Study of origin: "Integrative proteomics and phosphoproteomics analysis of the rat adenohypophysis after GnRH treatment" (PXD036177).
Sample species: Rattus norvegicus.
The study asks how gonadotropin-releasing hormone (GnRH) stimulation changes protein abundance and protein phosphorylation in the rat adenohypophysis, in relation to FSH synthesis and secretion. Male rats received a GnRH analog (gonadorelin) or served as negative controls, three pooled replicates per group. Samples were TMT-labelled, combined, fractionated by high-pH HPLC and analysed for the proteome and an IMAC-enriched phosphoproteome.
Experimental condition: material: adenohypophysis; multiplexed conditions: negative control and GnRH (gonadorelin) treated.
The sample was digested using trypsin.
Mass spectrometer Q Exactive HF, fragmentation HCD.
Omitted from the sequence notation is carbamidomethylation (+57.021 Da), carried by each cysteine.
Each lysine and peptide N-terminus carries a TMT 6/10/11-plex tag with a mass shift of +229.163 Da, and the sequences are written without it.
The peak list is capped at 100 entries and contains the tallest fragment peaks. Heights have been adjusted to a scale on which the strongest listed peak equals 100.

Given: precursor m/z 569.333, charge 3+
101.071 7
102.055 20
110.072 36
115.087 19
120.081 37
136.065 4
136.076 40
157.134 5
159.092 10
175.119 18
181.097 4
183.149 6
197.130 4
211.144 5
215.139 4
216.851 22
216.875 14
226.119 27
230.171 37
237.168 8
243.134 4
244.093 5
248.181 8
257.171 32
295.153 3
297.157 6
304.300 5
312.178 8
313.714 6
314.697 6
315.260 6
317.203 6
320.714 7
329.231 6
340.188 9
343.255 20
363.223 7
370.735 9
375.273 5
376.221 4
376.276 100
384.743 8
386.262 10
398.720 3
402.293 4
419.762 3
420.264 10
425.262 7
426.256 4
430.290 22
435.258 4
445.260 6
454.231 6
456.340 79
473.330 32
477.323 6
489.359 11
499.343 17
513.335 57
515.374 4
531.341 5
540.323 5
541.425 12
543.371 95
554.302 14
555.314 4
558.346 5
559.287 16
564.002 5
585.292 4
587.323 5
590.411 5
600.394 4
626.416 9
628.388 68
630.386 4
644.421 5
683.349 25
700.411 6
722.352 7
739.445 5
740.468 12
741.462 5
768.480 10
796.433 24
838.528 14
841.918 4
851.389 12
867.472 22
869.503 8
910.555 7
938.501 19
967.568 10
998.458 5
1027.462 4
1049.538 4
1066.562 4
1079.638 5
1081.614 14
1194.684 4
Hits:
1. SILPQAALEEIHR (confidence 99%)
Calculated monoisotopic mass: 1704.9726 Da | Bond coverage: 12 of 12 | Protein: Dehydrogenase/reductase 3 (Dhrs3, A0ABZ3NNF2) | Protein positions: 294-306 | Protein's organism: Rattus norvegicus
Fragment assignments:
* 175.119 = y1
* 312.178 = y2
* 425.262 = y3
* 554.302 = y4
* 683.349 = y5
* 796.433 = y6
* 398.720 = y6²⁺
* 867.472 = y7
* 938.501 = y8
* 1066.562 = y9
* 317.203 = b1
* 430.290 = b2
* 543.371 = b3
* 768.480 = b5
* 910.555 = b7
* 295.153 = y2-NH3
* 1049.538 = y9-NH3
* 402.293 = a2
* 515.374 = a3
* 297.157 = internal PQA
* 101.071 = Imm-Q
* 102.055 = Imm-E
* 110.072 = Imm-H
* 230.171 = intact tag